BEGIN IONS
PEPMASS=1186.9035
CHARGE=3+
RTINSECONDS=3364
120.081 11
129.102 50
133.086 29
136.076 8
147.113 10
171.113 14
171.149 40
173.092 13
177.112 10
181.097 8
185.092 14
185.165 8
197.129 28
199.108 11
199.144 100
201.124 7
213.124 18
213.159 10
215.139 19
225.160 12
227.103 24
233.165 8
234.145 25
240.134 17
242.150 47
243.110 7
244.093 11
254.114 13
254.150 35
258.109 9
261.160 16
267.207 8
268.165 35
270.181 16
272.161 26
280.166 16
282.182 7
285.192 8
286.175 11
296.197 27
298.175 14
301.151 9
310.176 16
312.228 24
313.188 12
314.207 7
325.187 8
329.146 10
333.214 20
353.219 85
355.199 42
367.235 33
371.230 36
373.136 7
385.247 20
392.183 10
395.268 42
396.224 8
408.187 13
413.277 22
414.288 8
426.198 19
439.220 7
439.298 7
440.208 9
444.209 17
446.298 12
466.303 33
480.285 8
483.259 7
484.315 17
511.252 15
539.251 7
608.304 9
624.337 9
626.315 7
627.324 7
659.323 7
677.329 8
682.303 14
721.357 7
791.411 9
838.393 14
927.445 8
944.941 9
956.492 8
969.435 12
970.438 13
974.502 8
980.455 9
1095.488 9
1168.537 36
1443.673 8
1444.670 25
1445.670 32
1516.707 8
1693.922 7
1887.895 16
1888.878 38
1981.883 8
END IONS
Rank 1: AGIATSADYIFIPEKPATSSEWQDQMC(+57.02)DIVSK [90%]
Molecular formula: C156H240N38O53S2
Monoisotopic mass: 3557.6694 Da
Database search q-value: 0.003
Species: Saccharomyces cerevisiae
Precursor neutral mass: 3557.689 Da
Termini: one end was not made by the enzyme
Residues the ladder does not order: A1-I3, T5-I12, P13-K15, P16-Q23, Q25-M26, C27-D28
Peaks accounted for: 147.113 -> y1 | 234.145 -> y2 | 333.214 -> y3 | 446.298 -> y4 | 721.357 -> y6 | 980.455 -> y8 | 1095.488 -> y9 | 1981.883 -> y17 | 1168.537 -> y20²⁺ | 242.150 -> b3 | 313.188 -> b4 | 129.102 -> y1-H2O | 215.139 -> y4-NH3²⁺ | 272.161 -> y5-H2O²⁺ | 396.224 -> b5-H2O | 483.259 -> b6-H2O | 285.192 -> a4 | 120.081 -> Imm-F | 136.076 -> Imm-Y

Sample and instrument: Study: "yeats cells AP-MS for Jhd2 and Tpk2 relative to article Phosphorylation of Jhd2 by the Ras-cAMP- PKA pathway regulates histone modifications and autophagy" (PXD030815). The sample under study is from Saccharomyces cerevisiae. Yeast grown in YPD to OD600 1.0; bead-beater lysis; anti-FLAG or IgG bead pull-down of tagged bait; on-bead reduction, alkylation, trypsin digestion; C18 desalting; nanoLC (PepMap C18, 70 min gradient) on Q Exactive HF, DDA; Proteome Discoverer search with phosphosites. Conditions of this sample: material: affinity-purified protein complexes from cell lysate; medium: YPD rich medium; time: grown to OD600 1.0; extract: anti-FLAG or IgG bead affinity purification, on-bead trypsin digest. Protease: trypsin. Run on Q Exactive HF, fragmented with HCD.